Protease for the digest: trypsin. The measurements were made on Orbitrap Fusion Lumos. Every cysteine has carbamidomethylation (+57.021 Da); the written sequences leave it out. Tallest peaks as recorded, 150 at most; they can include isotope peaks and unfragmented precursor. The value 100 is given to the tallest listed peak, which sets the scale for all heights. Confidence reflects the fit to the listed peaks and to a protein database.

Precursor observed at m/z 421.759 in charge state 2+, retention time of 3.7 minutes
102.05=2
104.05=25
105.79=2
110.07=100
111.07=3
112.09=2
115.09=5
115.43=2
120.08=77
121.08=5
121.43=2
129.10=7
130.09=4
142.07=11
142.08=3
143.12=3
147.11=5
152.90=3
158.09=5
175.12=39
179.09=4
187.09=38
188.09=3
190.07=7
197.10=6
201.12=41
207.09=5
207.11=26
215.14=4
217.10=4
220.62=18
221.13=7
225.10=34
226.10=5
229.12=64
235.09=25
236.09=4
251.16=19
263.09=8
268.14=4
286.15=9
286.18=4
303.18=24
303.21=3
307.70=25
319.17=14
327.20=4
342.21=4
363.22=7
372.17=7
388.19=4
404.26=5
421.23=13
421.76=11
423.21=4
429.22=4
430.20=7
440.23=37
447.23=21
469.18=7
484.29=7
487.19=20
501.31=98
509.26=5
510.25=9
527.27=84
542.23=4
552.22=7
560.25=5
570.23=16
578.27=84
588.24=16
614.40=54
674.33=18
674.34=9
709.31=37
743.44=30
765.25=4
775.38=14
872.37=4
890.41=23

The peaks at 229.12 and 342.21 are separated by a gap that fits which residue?
The gap is 113.09, which matches leucine or isoleucine (L/I), residue mass 113.08.

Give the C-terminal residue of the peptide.
Arginine [R].

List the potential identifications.
VELPTKR
Confidence: 99%

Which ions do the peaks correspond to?
175.12 y1+; 303.21 y2+; 404.26 y3+; 501.31 y4+; 251.16 y4++; 614.40 y5+; 307.70 y5++; 743.44 y6+; 229.12 b2+; 342.21 b3+; 158.09 y1-NH3+; 286.18 y2-NH3+; 484.29 y4-NH3+; 363.22 y6-H2O++; 201.12 a2+; 421.76 p++; 327.20 PTK internal; 102.05 imm E; 112.09 imm R-NH3

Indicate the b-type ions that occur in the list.
b2 and b3.

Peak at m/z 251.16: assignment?
You are looking at y4++ at m/z 251.16, which corresponds to the last 4 residues (PTKR), charge 2+.

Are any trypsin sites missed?
It contains 1, located after K6.